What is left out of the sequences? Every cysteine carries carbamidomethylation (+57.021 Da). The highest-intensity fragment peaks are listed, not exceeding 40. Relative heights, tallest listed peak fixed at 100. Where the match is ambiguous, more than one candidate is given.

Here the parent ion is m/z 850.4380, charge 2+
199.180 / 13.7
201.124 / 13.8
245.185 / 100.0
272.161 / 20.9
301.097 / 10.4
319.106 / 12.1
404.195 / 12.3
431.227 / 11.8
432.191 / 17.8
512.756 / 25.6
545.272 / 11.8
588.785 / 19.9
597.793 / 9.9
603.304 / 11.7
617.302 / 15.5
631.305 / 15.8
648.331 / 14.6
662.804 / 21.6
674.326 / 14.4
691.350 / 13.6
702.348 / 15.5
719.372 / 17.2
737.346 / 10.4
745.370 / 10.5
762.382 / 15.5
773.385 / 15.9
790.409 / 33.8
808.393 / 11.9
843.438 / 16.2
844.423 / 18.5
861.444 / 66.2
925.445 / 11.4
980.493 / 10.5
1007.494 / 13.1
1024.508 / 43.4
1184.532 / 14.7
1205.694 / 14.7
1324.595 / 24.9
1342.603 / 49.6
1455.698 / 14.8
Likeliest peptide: VGLTNYAAAYCTGLLL - confident, 99%
Elemental formula: C77H122N18O23S
Calculated monoisotopic mass: 1698.8651 Da
Mass error: -2.1 ppm
Explained intensity: 64%
Observed mass: 1698.861 Da
Termini: one end was not made by the enzyme
What each peak is:
y2: 245.185
b9: 861.444
b13: 1342.603
b10: 1024.508
b8: 790.409
b13-H2O: 1324.595
int GLT: 272.161
b9-NH3: 844.423
int CTGL: 432.191
b7: 719.372
b9-H2O: 843.438
b8-NH3: 773.385
b6-NH3: 631.305
b7-NH3: 702.348
b14: 1455.698
b11: 1184.532
b6: 648.331
int CTG: 319.106
int CTG-H2O: 301.097

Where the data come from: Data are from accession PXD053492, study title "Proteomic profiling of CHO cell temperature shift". The sample is from Cricetulus griseus. Conditions of this sample: strain: CHO-K1 (monoclonal antibody producing); material: cells; medium: SFM-II; treatment: temperature shift to 31 °C. Proteolysis: trypsin. Spectra were acquired by HCD fragmentation; the instrument was Orbitrap Eclipse.